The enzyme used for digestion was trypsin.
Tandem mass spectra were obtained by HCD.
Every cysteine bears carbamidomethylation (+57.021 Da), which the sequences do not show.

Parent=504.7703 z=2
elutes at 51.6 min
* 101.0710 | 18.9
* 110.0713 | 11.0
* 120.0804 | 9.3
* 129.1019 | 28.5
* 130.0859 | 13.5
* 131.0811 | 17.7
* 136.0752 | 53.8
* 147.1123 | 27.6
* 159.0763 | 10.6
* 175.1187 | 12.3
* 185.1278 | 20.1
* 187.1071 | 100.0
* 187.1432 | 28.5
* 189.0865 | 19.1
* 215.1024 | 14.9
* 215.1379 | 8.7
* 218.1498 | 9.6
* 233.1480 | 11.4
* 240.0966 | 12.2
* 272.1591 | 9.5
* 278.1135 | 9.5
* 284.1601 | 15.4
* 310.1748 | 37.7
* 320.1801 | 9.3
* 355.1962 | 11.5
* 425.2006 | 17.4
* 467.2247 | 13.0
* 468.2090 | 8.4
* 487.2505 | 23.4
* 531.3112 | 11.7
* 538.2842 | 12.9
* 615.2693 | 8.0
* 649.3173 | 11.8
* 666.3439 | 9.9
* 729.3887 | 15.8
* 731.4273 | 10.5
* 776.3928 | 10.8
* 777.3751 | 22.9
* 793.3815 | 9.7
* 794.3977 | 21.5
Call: YNTVALEAK (0.75) / something else (0.25)
Fragment assignments: immonium Y 136.0752, y(1)-H2O 129.1019, y(1) 147.1123, y(1)-NH3 130.0859, y(5) 531.3112, y(7) 731.4273, y(2) 218.1498, b(2) 278.1135